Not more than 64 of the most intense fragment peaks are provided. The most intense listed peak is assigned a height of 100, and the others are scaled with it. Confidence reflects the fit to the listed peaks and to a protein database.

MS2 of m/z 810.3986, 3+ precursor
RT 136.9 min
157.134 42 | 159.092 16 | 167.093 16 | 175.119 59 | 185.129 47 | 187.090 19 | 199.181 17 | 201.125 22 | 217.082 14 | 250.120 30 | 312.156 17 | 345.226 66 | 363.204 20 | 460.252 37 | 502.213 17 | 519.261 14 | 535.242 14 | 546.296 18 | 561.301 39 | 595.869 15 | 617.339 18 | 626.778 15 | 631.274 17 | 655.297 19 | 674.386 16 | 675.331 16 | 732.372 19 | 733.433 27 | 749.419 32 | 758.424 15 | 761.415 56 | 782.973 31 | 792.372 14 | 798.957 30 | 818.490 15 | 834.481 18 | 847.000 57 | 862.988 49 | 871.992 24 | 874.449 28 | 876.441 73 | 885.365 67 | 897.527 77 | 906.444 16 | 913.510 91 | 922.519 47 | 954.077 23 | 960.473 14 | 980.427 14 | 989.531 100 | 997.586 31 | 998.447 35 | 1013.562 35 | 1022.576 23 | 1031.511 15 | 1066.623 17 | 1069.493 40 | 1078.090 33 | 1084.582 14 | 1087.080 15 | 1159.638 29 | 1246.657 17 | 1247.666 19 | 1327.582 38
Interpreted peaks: y1 (175.12) | y3 (345.23) | y4 (460.25) | b10++ (535.24) | y5 (561.30) | b12-H2O++ (626.78) | b6 (655.30) | y6 (674.39) | y7 (761.42) | y8 (876.44) | b8 (885.37) | b9-H2O (980.43) | y9 (989.53) | b9 (998.45) | b10 (1069.49) | y11 (1159.64) | y12 (1246.66) | y12 isotope (1247.67) | b13 (1327.58)
Candidate: HSTSIEDDLANSGILDSLTN[+0.9840]GLR [0.99]
Elemental formula: C100H165N29O41
Calculated mass: 2428.1718 Da
Precursor error: +0.9 ppm
Matched intensity: 39%
Bonds covered: 15 of 22
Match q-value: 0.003

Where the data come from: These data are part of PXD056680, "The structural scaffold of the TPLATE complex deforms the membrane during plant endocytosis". The origin of the sample is Arabidopsis thaliana. Peptides were produced with trypsin as the protease.